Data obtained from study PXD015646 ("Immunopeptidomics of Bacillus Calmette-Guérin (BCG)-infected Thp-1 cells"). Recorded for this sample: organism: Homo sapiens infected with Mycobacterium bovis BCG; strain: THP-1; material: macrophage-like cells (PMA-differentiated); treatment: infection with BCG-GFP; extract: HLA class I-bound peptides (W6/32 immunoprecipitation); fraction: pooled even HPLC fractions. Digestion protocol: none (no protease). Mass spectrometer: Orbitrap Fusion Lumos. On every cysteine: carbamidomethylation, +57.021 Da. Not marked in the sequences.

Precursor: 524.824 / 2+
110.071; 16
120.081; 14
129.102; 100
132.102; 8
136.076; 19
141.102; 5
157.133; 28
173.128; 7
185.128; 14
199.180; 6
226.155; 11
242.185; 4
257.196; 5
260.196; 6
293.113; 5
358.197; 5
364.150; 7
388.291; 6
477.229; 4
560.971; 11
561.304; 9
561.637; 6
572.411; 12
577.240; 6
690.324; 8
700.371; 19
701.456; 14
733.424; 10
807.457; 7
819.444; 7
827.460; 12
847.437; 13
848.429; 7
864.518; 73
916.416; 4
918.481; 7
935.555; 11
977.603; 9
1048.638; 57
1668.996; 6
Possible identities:
1. ALYEALKKL, probability 99%
Mods: none | Calculated mass: 1047.6328 Da | Backbone bonds with an ion: 7 of 8
Fragment assignments: 132.102 y1, 136.076 Imm-Y, 157.133 a2, 185.128 b2, 242.185 y2-18, 260.196 y2, 364.150 int YEA, 388.291 y3, 477.229 b4, 572.411 y5, 701.456 y6, 864.518 y7, 977.603 y8, 1048.638 parent